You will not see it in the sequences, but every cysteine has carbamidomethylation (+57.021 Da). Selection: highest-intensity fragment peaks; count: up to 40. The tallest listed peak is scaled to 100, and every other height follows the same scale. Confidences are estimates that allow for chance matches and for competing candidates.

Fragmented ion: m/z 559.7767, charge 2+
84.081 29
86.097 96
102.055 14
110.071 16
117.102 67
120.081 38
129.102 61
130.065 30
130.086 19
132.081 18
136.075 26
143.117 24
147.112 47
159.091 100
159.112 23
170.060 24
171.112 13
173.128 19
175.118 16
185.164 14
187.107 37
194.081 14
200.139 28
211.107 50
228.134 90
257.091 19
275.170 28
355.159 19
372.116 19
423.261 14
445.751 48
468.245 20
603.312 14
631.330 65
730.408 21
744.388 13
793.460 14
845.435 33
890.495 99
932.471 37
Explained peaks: imm. K-NH3 84.081, imm. L/I 86.097, y1-H2O+ 129.102, y1-NH3+ 130.086, y1+ 147.112, imm. W 159.091, y2-H2O+ 200.139, int(VAG) 228.134, y3+ 275.170, y8+ 730.408, y9+ 845.435, y10+ 932.471
Possible peptides:
* WSDVAGLDGAK, probability 99%
Mods: none
Molecular formula: C49H75N13O17
Precursor error: -1.4 ppm
Order not fixed by the main ion series: V4-D8, G9-A10

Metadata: Sampled organism(s): Nasonia vitripennis. The protease used was trypsin. Mass spectrometer used: Q Exactive HF.